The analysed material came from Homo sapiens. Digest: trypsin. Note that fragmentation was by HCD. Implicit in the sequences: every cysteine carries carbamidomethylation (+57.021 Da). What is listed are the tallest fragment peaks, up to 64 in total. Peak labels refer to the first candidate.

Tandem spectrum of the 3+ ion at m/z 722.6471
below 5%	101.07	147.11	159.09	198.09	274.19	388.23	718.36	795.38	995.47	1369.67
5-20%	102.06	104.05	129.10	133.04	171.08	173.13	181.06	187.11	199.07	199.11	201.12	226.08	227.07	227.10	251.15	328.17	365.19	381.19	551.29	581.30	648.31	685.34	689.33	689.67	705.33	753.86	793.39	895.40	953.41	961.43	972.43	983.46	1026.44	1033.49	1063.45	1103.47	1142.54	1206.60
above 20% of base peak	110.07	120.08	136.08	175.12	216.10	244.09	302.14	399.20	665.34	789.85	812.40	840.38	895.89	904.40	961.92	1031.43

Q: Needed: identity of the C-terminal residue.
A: R, that is, arginine.

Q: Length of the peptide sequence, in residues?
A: 17 residues long.

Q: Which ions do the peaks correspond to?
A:
| m/z | ion |
|---|---|
| 175.12 | y1 +R |
| 274.19 | y2 +V |
| 388.23 | y3 +N |
| 551.29 | y4 +Y |
| 665.34 | y5 +N |
| 812.40 | y6 +F |
| 972.43 | y7 +C |
| 1103.47 | y8 +M |
| 789.85 | y12++ |
| 840.38 | y13++ +T |
| 904.40 | y14++ +Q |
| 961.92 | y15++ +D |
| 1026.44 | y16++ +E |
| 244.09 | b2 +NE |
| 1063.45 | b9 |
| 648.31 | y5-NH3 |
| 795.38 | y6-NH3 |
| 895.40 | y14-H2O++ |
| 895.89 | y14-NH3++ |
| 953.41 | y15-NH3++ |
| 226.08 | b2-H2O |
| 227.07 | b2-NH3 |
| 216.10 | a2 |
| 101.07 | imm. Q |
| 102.06 | imm. E |
| 104.05 | imm. M |
| 120.08 | imm. F |
| 133.04 | imm. C(cam) |
| 136.08 | imm. Y |

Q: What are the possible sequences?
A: NEDQTGRFN[+0.9840]MCFNYNVR
Estimated probability: 99%
Alternatives: none

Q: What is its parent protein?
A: Mucin-5B (MUC5B, Q9HC84), residues 1859 to 1875.